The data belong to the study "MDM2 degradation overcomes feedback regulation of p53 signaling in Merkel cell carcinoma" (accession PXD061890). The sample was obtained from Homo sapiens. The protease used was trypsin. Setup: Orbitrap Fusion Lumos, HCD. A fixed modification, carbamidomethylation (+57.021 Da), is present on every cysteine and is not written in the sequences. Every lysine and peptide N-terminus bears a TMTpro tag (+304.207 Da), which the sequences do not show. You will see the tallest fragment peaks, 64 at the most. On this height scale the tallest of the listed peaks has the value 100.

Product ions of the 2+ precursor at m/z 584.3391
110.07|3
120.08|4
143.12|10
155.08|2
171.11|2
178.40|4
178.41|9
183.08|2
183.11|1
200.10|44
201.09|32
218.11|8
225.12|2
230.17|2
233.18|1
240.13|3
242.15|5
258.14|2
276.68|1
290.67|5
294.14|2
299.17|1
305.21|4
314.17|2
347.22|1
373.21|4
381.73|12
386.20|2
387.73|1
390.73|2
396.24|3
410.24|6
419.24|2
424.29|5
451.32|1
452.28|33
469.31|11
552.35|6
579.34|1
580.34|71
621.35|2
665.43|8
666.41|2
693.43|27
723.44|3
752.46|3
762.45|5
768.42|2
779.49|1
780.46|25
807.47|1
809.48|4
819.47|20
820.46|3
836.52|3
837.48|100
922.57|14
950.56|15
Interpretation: FQLSGLQA [99%]
Chemical formula: C47[13C]7H87N11[15N]2O15; Calculated monoisotopic mass: 1166.6620 Da; Matched intensity: 83%; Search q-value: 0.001; Species: Homo sapiens
Fragment assignments:
* 218.11 = y2
* 452.28 = b1
* 580.34 = b2
* 693.43 = b3
* 780.46 = b4
* 837.48 = b5
* 950.56 = b6
* 200.10 = y2-H2O
* 201.09 = y2-NH3
* 314.17 = y3-NH3
* 762.45 = b4-H2O
* 819.47 = b5-H2O
* 820.46 = b5-NH3
* 424.29 = a1
* 552.35 = a2
* 665.43 = a3
* 752.46 = a4
* 809.48 = a5
* 922.57 = a6
* 143.12 = internal-GL-CO
* 171.11 = internal-GL
* 240.13 = internal-LSG-H2O
* 242.15 = internal-QL
* 258.14 = internal-LSG
* 299.17 = internal-GLQ
* 386.20 = internal-QLSG
* 120.08 = imm. F
* 305.21 = intact tag
Likely also present: TLFGLHLSQK (3+), giving y1 451.32, b3 666.41, b4 723.44, y4 779.49, b5 836.52